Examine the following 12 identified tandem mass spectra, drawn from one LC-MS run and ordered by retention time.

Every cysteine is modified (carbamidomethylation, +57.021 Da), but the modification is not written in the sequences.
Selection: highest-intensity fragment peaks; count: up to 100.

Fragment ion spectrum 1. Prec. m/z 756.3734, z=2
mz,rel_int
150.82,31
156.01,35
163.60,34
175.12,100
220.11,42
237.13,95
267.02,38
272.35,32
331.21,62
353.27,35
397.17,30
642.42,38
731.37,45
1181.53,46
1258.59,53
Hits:
  VHCVERPSSEGVR (prob. 90%)
Share of listed intensity explained: 60%
Ion assignments: 175.12 = y1, 331.21 = y3, 731.37 = y7, 237.13 = b2, 397.17 = b3, 1181.53 = b10, 1258.59 = y11-NH3

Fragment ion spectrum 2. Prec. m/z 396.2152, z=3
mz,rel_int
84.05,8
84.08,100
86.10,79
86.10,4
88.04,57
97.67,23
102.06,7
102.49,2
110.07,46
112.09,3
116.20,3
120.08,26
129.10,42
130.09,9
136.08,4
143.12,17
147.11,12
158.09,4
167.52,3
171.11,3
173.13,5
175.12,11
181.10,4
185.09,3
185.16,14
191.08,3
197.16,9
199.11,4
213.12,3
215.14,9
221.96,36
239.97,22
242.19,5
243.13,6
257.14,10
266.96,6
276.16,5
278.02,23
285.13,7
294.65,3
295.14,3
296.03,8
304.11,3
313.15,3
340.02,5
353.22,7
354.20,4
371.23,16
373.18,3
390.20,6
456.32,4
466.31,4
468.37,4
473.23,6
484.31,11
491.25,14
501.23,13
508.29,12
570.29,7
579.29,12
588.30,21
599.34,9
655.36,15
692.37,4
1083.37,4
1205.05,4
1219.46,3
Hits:
  KLELDPTNEK (prob. 99%)
Share of listed intensity explained: 52%
Ion assignments: 147.11 = y1, 276.16 = y2, 390.20 = y3, 491.25 = y4, 588.30 = y5, 294.65 = y5²⁺, 473.23 = y8²⁺, 242.19 = b2, 371.23 = b3, 484.31 = b4, 599.34 = b5, 129.10 = y1-H2O, 130.09 = y1-NH3, 570.29 = y5-H2O, 353.22 = b3-H2O, 354.20 = b3-NH3, 466.31 = b4-H2O, 456.32 = a4, 295.14 = internal PTN-H2O, 313.15 = internal PTN, 84.05 = imm E-H2O, 84.08 = imm K-NH3, 86.10 = imm L/I, 88.04 = imm D, 102.06 = imm E

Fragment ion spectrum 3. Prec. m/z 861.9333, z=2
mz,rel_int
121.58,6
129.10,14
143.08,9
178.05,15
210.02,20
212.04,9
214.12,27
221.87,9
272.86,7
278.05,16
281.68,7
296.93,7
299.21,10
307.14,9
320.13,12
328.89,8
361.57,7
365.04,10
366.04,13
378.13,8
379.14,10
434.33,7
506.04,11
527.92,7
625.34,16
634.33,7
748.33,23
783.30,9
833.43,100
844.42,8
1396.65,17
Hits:
  AAAITTSSEEKLDVCK (prob. 90%)
Share of listed intensity explained: 19%
Ion assignments: 307.14 = y2, 634.33 = y5, 1396.65 = y12, 143.08 = b2, 214.12 = b3, 129.10 = y1-H2O

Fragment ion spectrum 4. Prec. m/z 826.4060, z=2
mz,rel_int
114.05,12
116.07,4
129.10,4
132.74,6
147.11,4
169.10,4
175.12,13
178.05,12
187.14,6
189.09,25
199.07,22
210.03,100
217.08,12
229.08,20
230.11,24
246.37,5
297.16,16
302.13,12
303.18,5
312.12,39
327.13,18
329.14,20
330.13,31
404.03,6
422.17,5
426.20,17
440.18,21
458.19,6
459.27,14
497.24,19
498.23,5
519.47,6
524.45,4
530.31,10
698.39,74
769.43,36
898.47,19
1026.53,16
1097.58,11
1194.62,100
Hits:
  [Acetyl]-ADTQPAQEAPAAGVQR (prob. 99%)
Share of listed intensity explained: 76%
Ion assignments: 175.12 = y1, 303.18 = y2, 459.27 = y4, 530.31 = y5, 698.39 = y7, 769.43 = y8, 898.47 = y9, 1026.53 = y10, 1097.58 = y11, 1194.62 = y12, 114.05 = b1, 229.08 = b2, 330.13 = b3, 458.19 = b4, 312.12 = b3-H2O, 440.18 = b4-H2O, 302.13 = a3, 169.10 = internal PA, 189.09 = internal DT-CO, 199.07 = internal DT-H2O, 217.08 = internal DT, 230.11 = internal TQ, 297.16 = internal QPA, 329.14 = internal AQE, 426.20 = internal PAQE, 497.24 = internal PAQEA

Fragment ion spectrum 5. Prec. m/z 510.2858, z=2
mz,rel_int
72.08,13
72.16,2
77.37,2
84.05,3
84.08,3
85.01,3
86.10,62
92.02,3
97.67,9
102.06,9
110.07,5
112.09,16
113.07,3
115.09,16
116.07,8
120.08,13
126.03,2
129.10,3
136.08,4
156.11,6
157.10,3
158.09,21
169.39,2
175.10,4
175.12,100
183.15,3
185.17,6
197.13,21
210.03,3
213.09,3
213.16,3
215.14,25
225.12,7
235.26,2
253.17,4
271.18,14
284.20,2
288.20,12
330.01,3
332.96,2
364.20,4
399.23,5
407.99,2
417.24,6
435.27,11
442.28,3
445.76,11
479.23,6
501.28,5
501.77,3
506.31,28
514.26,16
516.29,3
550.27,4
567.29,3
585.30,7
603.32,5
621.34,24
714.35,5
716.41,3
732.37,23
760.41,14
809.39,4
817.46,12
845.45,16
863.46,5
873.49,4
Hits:
  ELRDAFLR (prob. 99%)
Share of listed intensity explained: 72%
Ion assignments: 175.12 = y1, 288.20 = y2, 435.27 = y3, 506.31 = y4, 621.34 = y5, 445.76 = y7²⁺, 399.23 = b3, 514.26 = b4, 585.30 = b5, 732.37 = b6, 845.45 = b7, 158.09 = y1-NH3, 271.18 = y2-NH3, 603.32 = y5-H2O, 760.41 = y6-NH3, 873.49 = y7-NH3, 225.12 = b2-H2O, 567.29 = b5-H2O, 714.35 = b6-H2O, 102.06 = a1, 215.14 = a2, 817.46 = a7, 501.28 = precursor-H2O²⁺, 501.77 = precursor-NH3²⁺, 84.05 = imm E-H2O, 86.10 = imm L/I, 112.09 = imm R-NH3, 120.08 = imm F

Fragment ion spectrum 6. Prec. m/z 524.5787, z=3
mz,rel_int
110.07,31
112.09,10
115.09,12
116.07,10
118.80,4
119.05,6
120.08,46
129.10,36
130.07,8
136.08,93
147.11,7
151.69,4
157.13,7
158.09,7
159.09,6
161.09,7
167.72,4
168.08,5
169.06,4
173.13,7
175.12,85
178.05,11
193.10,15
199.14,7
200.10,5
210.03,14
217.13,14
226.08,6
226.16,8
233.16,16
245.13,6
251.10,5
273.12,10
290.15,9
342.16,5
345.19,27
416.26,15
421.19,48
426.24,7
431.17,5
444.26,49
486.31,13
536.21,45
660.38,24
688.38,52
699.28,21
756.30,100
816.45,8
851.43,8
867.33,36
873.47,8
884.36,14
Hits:
  TSRVPFQGYDMDR (prob. 99%)
Share of listed intensity explained: 73%
Ion assignments: 175.12 = y1, 290.15 = y2, 421.19 = y3, 536.21 = y4, 699.28 = y5, 756.30 = y6, 884.36 = y7, 345.19 = b3, 444.26 = b4, 688.38 = b6, 816.45 = b7, 873.47 = b8, 158.09 = y1-NH3, 273.12 = y2-NH3, 867.33 = y7-NH3, 426.24 = b4-H2O, 161.09 = a2, 416.26 = a4, 660.38 = a6, 217.13 = internal PF-CO, 245.13 = internal PF, 112.09 = imm R-NH3, 120.08 = imm F, 136.08 = imm Y

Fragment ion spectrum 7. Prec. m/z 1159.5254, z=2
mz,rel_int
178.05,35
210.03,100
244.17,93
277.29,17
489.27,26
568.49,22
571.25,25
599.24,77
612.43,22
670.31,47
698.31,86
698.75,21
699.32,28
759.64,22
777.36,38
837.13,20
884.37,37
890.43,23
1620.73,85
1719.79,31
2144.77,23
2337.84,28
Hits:
  ASSSEHVGEACEALLCGASSAPK (prob. 90%)
Share of listed intensity explained: 63%
Ion assignments: 244.17 = y2, 489.27 = y5, 777.36 = y8, 890.43 = y9, 1620.73 = y16, 1719.79 = y17, 599.24 = b6, 698.31 = b7, 884.37 = b9, 571.25 = a6, 670.31 = a7

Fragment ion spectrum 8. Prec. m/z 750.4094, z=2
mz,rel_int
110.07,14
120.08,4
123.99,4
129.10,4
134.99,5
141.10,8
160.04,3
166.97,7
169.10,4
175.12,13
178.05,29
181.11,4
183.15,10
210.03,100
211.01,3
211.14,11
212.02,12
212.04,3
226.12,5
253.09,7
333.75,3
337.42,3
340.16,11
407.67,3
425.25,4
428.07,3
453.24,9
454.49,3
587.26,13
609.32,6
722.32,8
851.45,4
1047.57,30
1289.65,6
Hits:
  LPAGNPVNKTWFR (prob. 90%)
Share of listed intensity explained: 30%
Ion assignments: 175.12 = y1, 609.32 = y4, 851.45 = y6, 1047.57 = y8, 211.14 = b2, 453.24 = b5, 183.15 = a2, 425.25 = a5, 226.12 = internal PAG, 340.16 = internal PAGN, 120.08 = imm F

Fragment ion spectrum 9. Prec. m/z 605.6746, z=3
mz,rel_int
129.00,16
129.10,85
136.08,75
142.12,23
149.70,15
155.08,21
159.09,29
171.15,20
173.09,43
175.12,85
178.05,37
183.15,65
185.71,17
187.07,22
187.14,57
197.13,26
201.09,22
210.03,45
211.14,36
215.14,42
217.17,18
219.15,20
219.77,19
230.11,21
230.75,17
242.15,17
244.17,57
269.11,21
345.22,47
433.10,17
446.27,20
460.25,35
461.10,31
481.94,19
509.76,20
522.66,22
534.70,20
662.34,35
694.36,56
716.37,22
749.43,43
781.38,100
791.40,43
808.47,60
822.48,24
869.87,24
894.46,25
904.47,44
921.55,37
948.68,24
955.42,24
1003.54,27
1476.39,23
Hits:
  LPITRPSGVISSFDAVR (prob. 99%)
Share of listed intensity explained: 28%
Ion assignments: 175.12 = y1, 345.22 = y3, 460.25 = y4, 694.36 = y6, 781.38 = y7, 894.46 = y8, 211.14 = b2, 822.48 = b8, 921.55 = b9, 183.15 = a2
Another precursor seems to contribute: EALETMHVLESESLAR [z=3] - 201.09 = b2, 446.27 = y4, 662.34 = y6, 791.40 = y7, 1003.54 = y9

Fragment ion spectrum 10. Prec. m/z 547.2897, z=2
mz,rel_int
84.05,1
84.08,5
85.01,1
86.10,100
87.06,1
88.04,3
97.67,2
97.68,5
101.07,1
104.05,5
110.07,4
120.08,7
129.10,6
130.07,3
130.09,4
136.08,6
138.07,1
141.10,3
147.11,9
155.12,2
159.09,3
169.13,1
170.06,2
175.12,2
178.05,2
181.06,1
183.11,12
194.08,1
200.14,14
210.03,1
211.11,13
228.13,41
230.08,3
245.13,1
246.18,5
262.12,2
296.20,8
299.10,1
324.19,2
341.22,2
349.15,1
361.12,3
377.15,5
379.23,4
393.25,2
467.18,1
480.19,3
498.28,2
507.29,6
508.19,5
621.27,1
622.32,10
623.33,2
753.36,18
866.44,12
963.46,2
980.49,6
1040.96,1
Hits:
  LNIMDNFVK (prob. 99%)
Share of listed intensity explained: 78%
Ion assignments: 147.11 = y1, 246.18 = y2, 393.25 = y3, 507.29 = y4, 622.32 = y5, 753.36 = y6, 866.44 = y7, 980.49 = y8, 228.13 = b2, 341.22 = b3, 129.10 = y1-H2O, 130.09 = y1-NH3, 963.46 = y8-NH3, 211.11 = b2-NH3, 324.19 = b3-NH3, 200.14 = a2, 230.08 = internal DN, 245.13 = internal IM, 262.12 = internal NF, 361.12 = internal MDN, 377.15 = internal DNF, 508.19 = internal MDNF, 84.08 = imm K-NH3, 86.10 = imm L/I, 87.06 = imm N, 88.04 = imm D, 104.05 = imm M, 120.08 = imm F

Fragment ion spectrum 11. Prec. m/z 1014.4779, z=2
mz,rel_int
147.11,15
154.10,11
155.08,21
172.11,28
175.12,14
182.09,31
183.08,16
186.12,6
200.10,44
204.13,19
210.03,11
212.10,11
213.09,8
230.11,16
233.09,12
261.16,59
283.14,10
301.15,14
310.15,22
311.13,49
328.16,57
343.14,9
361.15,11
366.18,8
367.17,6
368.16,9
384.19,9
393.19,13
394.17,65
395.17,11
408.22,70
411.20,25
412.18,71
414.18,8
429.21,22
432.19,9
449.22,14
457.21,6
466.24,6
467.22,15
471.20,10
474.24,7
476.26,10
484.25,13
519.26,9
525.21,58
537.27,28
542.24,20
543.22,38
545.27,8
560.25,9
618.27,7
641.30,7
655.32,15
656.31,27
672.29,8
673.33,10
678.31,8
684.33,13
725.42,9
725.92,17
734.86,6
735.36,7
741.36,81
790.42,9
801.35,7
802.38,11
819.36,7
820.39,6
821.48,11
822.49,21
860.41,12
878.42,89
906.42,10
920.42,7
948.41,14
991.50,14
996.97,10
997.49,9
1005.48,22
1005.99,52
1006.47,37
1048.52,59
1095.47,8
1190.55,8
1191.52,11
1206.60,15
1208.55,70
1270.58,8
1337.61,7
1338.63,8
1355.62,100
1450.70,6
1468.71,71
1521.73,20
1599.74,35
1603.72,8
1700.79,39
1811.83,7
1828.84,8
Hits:
  QAQTMLFCGIHGFEFGGK (prob. 99%)
Share of listed intensity explained: 73%
Ion assignments: 147.11 = y1, 204.13 = y2, 261.16 = y3, 408.22 = y4, 537.27 = y5, 684.33 = y6, 741.36 = y7, 878.42 = y8, 991.50 = y9, 1048.52 = y10, 1208.55 = y11, 1355.62 = y12, 678.31 = y12²⁺, 1468.71 = y13, 734.86 = y13²⁺, 1599.74 = y14, 1700.79 = y15, 1828.84 = y16, 200.10 = b2, 328.16 = b3, 429.21 = b4, 560.25 = b5, 673.33 = b6, 186.12 = y2-H2O, 519.26 = y5-H2O, 860.41 = y8-H2O, 1190.55 = y11-H2O, 1191.52 = y11-NH3, 1337.61 = y12-H2O, 1450.70 = y13-H2O, 1811.83 = y16-NH3, 906.42 = y16-NH3²⁺, 182.09 = b2-H2O, 183.08 = b2-NH3, 310.15 = b3-H2O, 311.13 = b3-NH3, 411.20 = b4-H2O, 412.18 = b4-NH3, 542.24 = b5-H2O, 543.22 = b5-NH3, 655.32 = b6-H2O, 656.31 = b6-NH3, 1270.58 = b11-NH3, 1603.72 = b14-NH3, 172.11 = a2, 1005.48 = precursor-H2O²⁺, 212.10 = internal QT-H2O, 230.11 = internal QT, 233.09 = internal TM, 283.14 = internal AQT-H2O, 301.15 = internal AQT, 343.14 = internal QTM-H2O, 361.15 = internal QTM, 432.19 = internal AQTM, 471.20 = internal HGFE, 474.24 = internal QTML, 735.36 = y13²⁺ M+1, 1005.99 = precursor-H2O²⁺ M+1

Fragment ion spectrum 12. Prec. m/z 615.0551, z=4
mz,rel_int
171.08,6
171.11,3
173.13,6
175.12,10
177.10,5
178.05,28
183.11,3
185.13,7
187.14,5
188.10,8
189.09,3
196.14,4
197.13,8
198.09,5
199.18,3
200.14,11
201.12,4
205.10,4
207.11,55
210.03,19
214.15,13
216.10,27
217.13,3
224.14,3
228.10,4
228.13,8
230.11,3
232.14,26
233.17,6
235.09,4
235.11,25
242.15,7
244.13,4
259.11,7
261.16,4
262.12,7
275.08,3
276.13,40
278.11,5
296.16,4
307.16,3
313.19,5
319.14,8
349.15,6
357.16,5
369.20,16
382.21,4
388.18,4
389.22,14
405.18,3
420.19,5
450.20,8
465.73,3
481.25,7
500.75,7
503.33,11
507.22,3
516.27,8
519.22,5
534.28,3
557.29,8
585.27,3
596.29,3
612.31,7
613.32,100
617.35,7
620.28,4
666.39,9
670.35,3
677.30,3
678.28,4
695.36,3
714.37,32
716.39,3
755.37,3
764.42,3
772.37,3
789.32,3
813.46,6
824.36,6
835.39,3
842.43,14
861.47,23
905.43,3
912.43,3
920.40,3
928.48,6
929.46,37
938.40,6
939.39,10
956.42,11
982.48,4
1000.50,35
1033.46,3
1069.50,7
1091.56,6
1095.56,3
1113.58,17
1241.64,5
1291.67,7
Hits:
  AYNTSTGFNIFQLASQTPFHGR (prob. 99%)
Share of listed intensity explained: 72%
Ion assignments: 175.12 = y1, 232.14 = y2, 369.20 = y3, 516.27 = y4, 613.32 = y5, 307.16 = y5²⁺, 714.37 = y6, 842.43 = y7, 929.46 = y8, 1000.50 = y9, 500.75 = y9²⁺, 1113.58 = y10, 557.29 = y10²⁺, 1241.64 = y11, 235.11 = b2, 349.15 = b3, 450.20 = b4, 956.42 = b9, 1069.50 = b10, 596.29 = y5-NH3, 912.43 = y8-NH3, 982.48 = y9-H2O, 612.31 = y11-H2O²⁺, 519.22 = b5-H2O, 678.28 = b7-NH3, 824.36 = b8-H2O, 938.40 = b9-H2O, 939.39 = b9-NH3, 207.11 = a2, 171.08 = internal TS-H2O, 177.10 = internal GF-CO, 185.13 = internal LA, 188.10 = internal NT-CO, 189.09 = internal TS, 198.09 = internal NT-H2O, 200.14 = internal NI-CO, 205.10 = internal GF, 214.15 = internal QL-CO, 216.10 = internal NT, 228.13 = internal NI, 230.11 = internal QT, 233.17 = internal IF-CO, 242.15 = internal QL, 261.16 = internal IF, 262.12 = internal FN, 276.13 = internal FQ, 278.11 = internal YN, 313.19 = internal QLA, 319.14 = internal GFN, 388.18 = internal ASQT, 389.22 = internal IFQ, 420.19 = internal TGFN

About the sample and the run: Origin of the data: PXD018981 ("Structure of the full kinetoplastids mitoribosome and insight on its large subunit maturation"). Species in the dataset: Leishmania tarentolae and Trypanosoma cruzi cruzi. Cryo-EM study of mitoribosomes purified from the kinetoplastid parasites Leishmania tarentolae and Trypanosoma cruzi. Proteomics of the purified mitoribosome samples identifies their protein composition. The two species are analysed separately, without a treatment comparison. Enzyme: trypsin. MS2 spectra: HCD, acquired on Q Exactive.